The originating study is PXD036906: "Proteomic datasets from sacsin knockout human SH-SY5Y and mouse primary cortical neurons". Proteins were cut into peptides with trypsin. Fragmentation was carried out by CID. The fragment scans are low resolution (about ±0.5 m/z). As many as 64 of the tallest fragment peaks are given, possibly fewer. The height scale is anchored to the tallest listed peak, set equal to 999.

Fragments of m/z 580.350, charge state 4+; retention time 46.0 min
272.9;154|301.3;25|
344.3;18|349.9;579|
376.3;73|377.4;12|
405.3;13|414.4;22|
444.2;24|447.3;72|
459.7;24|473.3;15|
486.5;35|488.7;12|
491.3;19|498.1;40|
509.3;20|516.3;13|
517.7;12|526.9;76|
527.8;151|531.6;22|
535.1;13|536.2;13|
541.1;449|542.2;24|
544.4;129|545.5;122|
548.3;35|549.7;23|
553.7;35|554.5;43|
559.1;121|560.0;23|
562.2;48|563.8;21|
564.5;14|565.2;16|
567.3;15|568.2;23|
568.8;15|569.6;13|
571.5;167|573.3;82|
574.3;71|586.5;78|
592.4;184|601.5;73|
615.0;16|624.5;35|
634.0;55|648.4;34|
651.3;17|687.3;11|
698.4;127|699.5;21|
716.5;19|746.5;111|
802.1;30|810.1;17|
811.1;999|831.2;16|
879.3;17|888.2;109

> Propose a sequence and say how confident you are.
{"[TMT6plex]-RK[TMT6plex]VEPPTPQEPGPAK[TMT6plex]": "almost certain"}

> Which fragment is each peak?
272.9	y3²⁺
301.3	y4²⁺
349.9	y5²⁺
376.3	y1
377.4	y1 iso1
414.4	y6²⁺
447.3	y2
486.5	b4²⁺
526.9	y8²⁺
541.1	b10³⁺
544.4	y3
573.3	b11³⁺
592.4	b12³⁺
601.5	y4
634.0	b7²⁺
698.4	y5
699.5	y5 iso1
746.5	b9²⁺
811.1	b10²⁺
888.2	b12²⁺

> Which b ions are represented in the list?
b4, b7, b9, b10, b11 and b12.

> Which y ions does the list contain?
y1, y2, y3, y4, y5, y6 and y8.

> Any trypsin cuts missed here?
n = 2; after R1 and K2.